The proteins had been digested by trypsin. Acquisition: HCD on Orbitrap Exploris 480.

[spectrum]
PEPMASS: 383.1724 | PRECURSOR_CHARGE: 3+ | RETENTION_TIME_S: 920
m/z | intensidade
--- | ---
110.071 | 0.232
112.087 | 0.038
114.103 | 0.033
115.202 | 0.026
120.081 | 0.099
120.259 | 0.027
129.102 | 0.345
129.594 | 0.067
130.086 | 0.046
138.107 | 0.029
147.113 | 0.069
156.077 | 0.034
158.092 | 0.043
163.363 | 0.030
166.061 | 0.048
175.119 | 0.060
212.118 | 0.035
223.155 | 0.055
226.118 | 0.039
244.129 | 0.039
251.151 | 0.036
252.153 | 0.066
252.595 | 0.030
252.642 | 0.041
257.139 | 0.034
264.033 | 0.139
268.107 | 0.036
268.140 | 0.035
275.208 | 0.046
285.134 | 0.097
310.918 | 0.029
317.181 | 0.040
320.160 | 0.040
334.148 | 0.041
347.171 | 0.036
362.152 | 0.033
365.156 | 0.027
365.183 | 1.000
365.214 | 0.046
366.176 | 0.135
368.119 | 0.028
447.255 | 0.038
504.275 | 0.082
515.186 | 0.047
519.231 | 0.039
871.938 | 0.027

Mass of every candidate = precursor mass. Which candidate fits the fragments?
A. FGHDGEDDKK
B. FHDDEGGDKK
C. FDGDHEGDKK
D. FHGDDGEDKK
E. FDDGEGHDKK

Answer B: FHDDEGGDKK.

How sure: confident, 99%
Marked peaks: 110.071 is H immonium; 120.081 is F immonium; 129.102 is y1-H2O; 129.594 is y2-NH3^2; 130.086 is y1-NH3; 138.107 is y2^2; 147.113 is y1; 244.129 is y5-NH3^2; 252.642 is y5^2; 257.139 is a2; 275.208 is y2; 285.134 is b2; 334.148 is y9^3; 368.119 is int HDD; 447.255 is y4; 504.275 is y5; 515.186 is b4